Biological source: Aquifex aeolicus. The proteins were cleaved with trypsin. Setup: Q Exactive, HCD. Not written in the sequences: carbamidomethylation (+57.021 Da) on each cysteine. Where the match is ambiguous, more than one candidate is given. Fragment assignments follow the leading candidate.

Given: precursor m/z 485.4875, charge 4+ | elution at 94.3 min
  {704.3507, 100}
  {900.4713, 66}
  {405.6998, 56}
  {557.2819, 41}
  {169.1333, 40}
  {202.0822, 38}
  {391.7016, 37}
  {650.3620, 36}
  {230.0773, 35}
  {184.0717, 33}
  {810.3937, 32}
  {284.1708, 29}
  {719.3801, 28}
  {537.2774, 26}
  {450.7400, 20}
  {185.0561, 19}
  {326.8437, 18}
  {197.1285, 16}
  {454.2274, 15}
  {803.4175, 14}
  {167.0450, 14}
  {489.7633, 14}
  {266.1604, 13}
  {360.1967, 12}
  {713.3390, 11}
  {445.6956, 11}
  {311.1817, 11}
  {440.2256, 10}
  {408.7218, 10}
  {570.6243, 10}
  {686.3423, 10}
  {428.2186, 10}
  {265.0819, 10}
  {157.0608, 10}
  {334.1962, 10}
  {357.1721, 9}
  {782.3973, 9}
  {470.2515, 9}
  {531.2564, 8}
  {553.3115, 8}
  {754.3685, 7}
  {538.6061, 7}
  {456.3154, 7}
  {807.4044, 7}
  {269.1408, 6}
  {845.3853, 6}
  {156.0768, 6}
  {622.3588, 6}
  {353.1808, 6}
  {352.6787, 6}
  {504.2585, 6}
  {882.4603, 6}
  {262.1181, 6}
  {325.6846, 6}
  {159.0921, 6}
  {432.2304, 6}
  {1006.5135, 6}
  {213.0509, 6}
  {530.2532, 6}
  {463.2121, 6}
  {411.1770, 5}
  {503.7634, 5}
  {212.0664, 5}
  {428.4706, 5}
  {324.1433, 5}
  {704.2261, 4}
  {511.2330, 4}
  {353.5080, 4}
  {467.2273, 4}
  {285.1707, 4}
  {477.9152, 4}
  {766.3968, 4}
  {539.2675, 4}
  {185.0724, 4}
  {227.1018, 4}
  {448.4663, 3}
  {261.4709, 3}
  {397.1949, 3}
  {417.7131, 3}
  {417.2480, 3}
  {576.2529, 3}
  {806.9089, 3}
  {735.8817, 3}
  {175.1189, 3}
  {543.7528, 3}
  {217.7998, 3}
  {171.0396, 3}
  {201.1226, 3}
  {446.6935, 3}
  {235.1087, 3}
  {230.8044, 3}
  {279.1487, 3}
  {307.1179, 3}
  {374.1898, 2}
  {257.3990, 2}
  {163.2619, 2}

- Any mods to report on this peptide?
  No, none.

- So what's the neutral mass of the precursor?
  In daltons, 1937.921, from (m/z − 1.00728) × 4.

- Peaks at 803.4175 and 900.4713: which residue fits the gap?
  Here the gap is 97.0538, a match for proline (P) with its residue mass of 97.0528.

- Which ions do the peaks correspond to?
  159.09: Imm-W | 202.08: a2+ | 212.07: b2-H2O+ | 213.05: b2-NH3+ | 230.08: b2+ | 262.12: b5-NH3++ | 266.16: y2-H2O+ | 279.15: y4++ | 284.17: y2+ | 311.18: internal PGR | 352.68: y5++ | 411.18: internal SWH | 428.22: y14++++ | 428.47: y14++++ isotope | 440.23: internal GRPE | 450.74: y7++ | 467.23: y11+++ | 470.25: y3+ | 511.23: b9-H2O++ | 537.28: internal PGRPE | 539.27: y4-H2O+ | 557.28: y4+ | 570.62: y14+++ | 650.36: internal PGRPEI | 686.34: y5-H2O+ | 704.35: y5+ | 754.37: internal PVFSWH | 803.42: y6+ | 806.91: y13++ | 882.46: y7-H2O+ | 900.47: y7+

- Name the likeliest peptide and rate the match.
  * NDPGRPEICPVFSWHK: secure, 99%